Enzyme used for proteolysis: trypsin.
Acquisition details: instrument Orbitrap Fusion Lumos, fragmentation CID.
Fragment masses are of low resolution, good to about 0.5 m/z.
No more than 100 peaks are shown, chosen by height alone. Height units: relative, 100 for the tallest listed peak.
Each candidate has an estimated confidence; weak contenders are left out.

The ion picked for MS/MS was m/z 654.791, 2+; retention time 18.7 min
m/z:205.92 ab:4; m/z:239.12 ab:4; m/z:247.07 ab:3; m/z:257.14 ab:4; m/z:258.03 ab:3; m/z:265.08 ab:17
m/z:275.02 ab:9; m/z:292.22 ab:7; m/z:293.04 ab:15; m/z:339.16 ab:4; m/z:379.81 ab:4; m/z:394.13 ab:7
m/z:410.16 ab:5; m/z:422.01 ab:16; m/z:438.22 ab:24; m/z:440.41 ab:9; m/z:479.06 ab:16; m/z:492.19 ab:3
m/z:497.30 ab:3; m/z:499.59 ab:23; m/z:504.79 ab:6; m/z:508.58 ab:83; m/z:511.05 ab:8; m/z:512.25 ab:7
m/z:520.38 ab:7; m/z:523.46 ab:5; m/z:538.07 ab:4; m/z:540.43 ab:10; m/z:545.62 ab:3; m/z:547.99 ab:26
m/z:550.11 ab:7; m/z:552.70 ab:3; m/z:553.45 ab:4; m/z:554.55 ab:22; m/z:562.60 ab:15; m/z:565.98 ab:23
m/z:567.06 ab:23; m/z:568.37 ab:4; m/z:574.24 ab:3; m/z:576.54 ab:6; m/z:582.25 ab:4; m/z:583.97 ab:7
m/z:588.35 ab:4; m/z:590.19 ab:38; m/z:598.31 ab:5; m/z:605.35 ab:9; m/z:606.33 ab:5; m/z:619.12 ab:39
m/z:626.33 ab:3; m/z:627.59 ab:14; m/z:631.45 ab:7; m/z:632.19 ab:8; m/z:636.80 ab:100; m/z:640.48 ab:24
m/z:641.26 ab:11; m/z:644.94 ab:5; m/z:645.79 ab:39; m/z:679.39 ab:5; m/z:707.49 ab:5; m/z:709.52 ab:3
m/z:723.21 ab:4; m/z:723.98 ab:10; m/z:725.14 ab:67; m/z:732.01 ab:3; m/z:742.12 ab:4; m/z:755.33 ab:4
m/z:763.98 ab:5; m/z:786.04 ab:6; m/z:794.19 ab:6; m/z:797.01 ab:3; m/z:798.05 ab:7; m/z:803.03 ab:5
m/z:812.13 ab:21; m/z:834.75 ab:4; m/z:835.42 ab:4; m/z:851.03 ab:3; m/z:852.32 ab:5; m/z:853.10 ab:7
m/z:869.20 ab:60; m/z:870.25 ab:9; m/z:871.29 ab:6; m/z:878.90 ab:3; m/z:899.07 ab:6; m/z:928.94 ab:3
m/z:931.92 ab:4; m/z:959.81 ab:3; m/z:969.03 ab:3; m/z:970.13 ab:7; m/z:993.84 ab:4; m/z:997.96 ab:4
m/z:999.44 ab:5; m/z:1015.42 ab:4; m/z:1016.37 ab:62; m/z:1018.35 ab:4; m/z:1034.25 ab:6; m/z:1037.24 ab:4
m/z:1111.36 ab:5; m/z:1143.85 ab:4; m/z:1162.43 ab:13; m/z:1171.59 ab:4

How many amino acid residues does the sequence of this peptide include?
The peptide has 11 residues.

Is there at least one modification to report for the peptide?
Modifications to report: none.

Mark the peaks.
508.58 -> y(9)++; 725.14 -> y(6); 1016.37 -> y(9); 869.20 -> y(8); 645.79 -> p-H2O++; 590.19 -> y(10)++; 438.22 -> y(3); 499.59 -> y(9)-H2O++; 565.98 -> b(5)-H2O; 812.13 -> y(7); 265.08 -> a(2); 479.06 -> b(4)-H2O; 422.01 -> b(3)-H2O; 293.04 -> b(2); 1162.43 -> b(10) or y(10)-NH3; 723.98 -> b(7)-H2O; 275.02 -> y(2) or b(2)-H2O; 870.25 -> y(8) 13C; 853.10 -> b(8)-H2O; 583.97 -> b(5); 550.11 -> y(4)-NH3; 1034.25 -> b(9); 794.19 -> y(7)-H2O; 742.12 -> b(7)

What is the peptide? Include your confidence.
1. EYFGSASEYQK, confident

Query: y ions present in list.
y3, y6, y7, y8, y9 and y10.